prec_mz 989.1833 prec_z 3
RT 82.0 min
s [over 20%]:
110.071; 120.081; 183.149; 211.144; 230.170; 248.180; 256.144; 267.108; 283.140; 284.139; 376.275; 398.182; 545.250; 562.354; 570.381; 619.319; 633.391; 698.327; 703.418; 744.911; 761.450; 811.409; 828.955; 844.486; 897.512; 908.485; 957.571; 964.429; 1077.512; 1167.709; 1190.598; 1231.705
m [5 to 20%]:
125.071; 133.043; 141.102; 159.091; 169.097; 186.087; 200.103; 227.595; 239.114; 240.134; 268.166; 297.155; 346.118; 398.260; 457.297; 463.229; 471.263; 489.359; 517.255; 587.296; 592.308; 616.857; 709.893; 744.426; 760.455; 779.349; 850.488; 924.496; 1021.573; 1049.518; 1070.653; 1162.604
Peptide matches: {"HEPVGVC(cam)GQIIPWNFPLLM(ox)QAWK(tmt)": "near certain"}
Calculated mass: 2964.5346 Da | Error: -2.2 ppm | Protein match: Aldehyde dehydrogenase, mitochondrial (Aldh2, P47738) | Organism: Mus musculus | Observed mass: 2964.528 Da | Order taken from the database: H1-E2, P3-V4, G5-V6, G8-Q9, P12-F15, P16-L17
Ions assigned:
562.35,y2+
376.28,y1+
398.18,int(PWN)
633.39,y3+
1167.71,y8-CH4SO+
1190.60,b11+
964.43,b9+
1077.51,b10+
230.17,intact tag
844.49,y5-CH4SO+
284.14,int(PW)
761.45,y4+
267.11,b2+
211.14,int(IP)
110.07,immonium H
619.32,b6+
1231.71,y8+
120.08,immonium F
183.15,int(IP-CO)
545.25,int(PWNF)
256.14,int(PW-CO)
957.57,y6-CH4SO+
908.49,y5+
1049.52,a10+
346.12,int(C(cam)GQ)
779.35,b7+
463.23,b4+
744.43,y4-NH3+
239.11,a2+
133.04,immonium C(cam)
1070.65,y7-CH4SO+
1162.60,a11+
159.09,immonium W
471.26,int(PLLM(ox))
200.10,int(QA)
1021.57,y6+
186.09,int(GQ)

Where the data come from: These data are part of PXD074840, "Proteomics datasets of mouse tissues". The sample comes from Mus musculus. The proteins underwent trypsin digestion. Spectra were recorded on Orbitrap Exploris 240 using HCD fragmentation.